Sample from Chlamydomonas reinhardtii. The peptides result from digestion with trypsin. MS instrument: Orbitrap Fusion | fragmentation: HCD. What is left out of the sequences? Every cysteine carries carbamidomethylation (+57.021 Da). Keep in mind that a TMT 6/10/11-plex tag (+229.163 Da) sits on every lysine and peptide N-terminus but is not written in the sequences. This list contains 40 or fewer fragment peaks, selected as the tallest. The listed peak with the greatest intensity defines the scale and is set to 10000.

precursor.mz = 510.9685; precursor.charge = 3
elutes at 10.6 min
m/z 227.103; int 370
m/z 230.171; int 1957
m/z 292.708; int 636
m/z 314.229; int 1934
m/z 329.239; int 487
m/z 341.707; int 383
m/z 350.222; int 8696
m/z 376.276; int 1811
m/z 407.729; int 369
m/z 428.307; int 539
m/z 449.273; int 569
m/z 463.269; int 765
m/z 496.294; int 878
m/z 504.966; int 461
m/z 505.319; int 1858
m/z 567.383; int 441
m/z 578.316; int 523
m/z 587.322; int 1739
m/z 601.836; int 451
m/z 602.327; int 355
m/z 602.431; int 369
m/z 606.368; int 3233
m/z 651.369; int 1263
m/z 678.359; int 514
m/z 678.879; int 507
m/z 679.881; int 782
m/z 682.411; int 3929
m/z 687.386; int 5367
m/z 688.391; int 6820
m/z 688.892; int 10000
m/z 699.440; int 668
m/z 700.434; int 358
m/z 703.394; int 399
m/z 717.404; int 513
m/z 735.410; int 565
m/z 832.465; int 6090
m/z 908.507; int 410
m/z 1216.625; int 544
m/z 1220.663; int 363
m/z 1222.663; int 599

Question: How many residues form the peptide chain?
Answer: It contains 9 residues.

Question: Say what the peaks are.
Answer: internal-PE = 227.10; tag ion = 230.17; b3(2+) = 292.71; b1 = 329.24; b4-NH3(2+) = 341.71; b4(2+) = 350.22; y1 = 376.28; y5-H2O(2+) = 407.73; b2 = 428.31; b6(2+) = 463.27; parent-H2O(3+) = 504.97; y2 = 505.32; b3-NH3 = 567.38; b8(2+) = 578.32; y8(2+) = 601.84; y3 = 606.37; b4-NH3 = 682.41; b4 = 699.44; y4-H2O = 717.40; y4 = 735.41; y5 = 832.47; b6-NH3 = 908.51

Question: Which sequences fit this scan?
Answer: VVRDPETEK [near certain]

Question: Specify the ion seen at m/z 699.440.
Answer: It is b4 at m/z 699.440: the first 4 residues (VVRD), charge 1+.

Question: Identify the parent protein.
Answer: phosphoenolpyruvate carboxykinase (ATP) (CHLRE_02g141400v5, A8J0N7), residues 118 to 126.

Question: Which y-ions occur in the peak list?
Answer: y1, y2, y3, y4, y5 and y8.